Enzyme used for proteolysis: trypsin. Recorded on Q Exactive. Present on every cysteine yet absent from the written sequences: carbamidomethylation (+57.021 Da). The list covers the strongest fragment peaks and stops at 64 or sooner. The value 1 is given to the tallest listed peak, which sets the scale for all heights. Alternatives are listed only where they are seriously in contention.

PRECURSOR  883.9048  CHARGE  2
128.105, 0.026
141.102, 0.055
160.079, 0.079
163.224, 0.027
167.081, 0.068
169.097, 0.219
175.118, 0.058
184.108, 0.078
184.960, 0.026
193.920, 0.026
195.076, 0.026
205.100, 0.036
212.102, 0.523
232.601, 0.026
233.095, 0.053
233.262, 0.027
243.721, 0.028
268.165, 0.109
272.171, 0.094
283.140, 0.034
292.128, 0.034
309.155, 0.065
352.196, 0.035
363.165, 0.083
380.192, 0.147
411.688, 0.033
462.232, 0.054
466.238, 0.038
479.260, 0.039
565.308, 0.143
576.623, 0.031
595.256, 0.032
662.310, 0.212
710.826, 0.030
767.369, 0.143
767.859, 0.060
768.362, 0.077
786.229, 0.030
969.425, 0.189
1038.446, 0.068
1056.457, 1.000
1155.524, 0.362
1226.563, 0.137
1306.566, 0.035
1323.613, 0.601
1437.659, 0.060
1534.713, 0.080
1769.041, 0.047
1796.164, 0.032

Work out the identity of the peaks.
175.118 = y1 +R, 466.238 = y3 +QY, 565.308 = y4 +V, 767.369 = y6 +SD, 969.425 = y8 +SD, 1056.457 = y9 +S, 1155.524 = y10 +V, 1226.563 = y11 +A, 1323.613 = y12 +P, 662.310 = y12^2, 1437.659 = y13 +N, 1534.713 = y14 +P, 767.859 = y14^2, 233.095 = b2 +MT, 1038.446 = y9-18, 710.826 = y13-17^2, 595.256 = b6-17, 205.100 = a2, 141.102 = internal-PA-28, 169.097 = internal-PA, 184.108 = internal-PN-28, 212.102 = internal-PN, 268.165 = internal-PAV, 283.140 = internal-NPA, 292.128 = internal-QY, 309.155 = internal-PNP, 380.192 = internal-PNPA, 479.260 = internal-PNPAV, 768.362 = y14^2 13C

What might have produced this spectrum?
MTPNPAVSSDSDVQYR
Chance of being right: 0.99

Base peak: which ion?
m/z 1056.457 is y9: the last 9 residues (SSDSDVQYR), charge 1+.